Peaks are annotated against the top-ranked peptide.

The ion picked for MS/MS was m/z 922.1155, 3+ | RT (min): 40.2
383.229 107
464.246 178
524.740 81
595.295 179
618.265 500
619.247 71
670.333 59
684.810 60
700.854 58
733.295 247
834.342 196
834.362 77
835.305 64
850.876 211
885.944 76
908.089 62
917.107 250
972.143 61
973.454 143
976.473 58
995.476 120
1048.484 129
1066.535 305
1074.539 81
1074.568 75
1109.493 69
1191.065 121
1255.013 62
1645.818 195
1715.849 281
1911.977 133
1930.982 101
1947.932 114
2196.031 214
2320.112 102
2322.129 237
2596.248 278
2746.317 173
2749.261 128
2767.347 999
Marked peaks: 618.265 [y5]; 733.295 [y6 +D]; 834.342 [y7 +T]; 1048.484 [y9 +TI]; 524.740 [y9++]; 1191.065 [y21++]; 383.229 [b4]; 670.333 [b7 +GET]; 1911.977 [b18-H2O]
Candidates: {"APTLGETFRPPTQTFATITDPC(cam)DAR at M+1": "medium", "APTLGETFRPPTQ(deam)TFATITDPC(cam)DAR": "very low"}
Either deamidation, or the instrument picked a heavier isotope.
Protein: TonB-dependent outer membrane receptor ChvT (chvT, A0A0H3CCA6)
Protein's organism: Caulobacter vibrioides

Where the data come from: The sample material stems from Caulobacter vibrioides NA1000. Conditions of this sample: strain: NA1000; material: whole cells. Proteins were cut into peptides with trypsin. Measured on timsTOF Pro.